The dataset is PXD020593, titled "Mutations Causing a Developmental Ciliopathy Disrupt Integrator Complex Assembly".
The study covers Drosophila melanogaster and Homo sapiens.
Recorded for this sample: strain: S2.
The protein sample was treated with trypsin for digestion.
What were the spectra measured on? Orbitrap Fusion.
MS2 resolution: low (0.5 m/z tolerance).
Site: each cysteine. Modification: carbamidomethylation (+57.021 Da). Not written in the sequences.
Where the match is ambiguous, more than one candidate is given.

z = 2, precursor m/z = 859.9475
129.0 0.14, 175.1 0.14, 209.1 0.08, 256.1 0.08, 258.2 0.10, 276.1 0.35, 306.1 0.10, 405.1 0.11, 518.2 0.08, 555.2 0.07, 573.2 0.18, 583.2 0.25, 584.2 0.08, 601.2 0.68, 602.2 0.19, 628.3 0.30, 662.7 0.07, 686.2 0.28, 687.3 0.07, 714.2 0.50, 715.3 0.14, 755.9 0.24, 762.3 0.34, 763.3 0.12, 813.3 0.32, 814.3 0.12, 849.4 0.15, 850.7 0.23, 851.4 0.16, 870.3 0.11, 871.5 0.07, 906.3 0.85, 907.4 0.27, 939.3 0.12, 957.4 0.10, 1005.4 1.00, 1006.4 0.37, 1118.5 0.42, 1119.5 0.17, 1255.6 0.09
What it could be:
  [-17.0265]-QPPASHIVGSPFIETR (0.99)
Precursor mass error: +1.0 ppm
Share of listed intensity explained: 93%
From protein: Hat-trick, isoform D (htk, Q9VWP5)
Organism: Drosophila melanogaster
Neutral mass: 1717.880 Da
Order not shown by the fragments: Q1-P2, A4-S5, P11-F12
Annotated peaks:
- y9, 1005.4
- y8, 906.3
- b6, 601.2
- b7, 714.2
- y10, 1118.5
- y9 iso1, 1006.4
- y2, 276.1
- y6, 762.3
- b8, 813.3
- y11 2+, 628.3
- a7, 686.2
- y8 iso1, 907.4
- b6-H2O, 583.2
- y14 2+, 755.9
- p-H2O 2+, 850.7
- b6 iso1, 602.2
- a6, 573.2
- y10 iso1, 1119.5
- y7, 849.4
- b7 iso1, 715.3
- y1, 175.1
- b10-H2O, 939.3
- b8 iso1, 814.3
- y6 iso1, 763.3
- b9, 870.3
- y3, 405.1
- b3, 306.1
- b10, 957.4
- y2-H2O, 258.2
- y11, 1255.6
- b2, 209.1
- y4, 518.2
- y12-H2O 2+, 662.7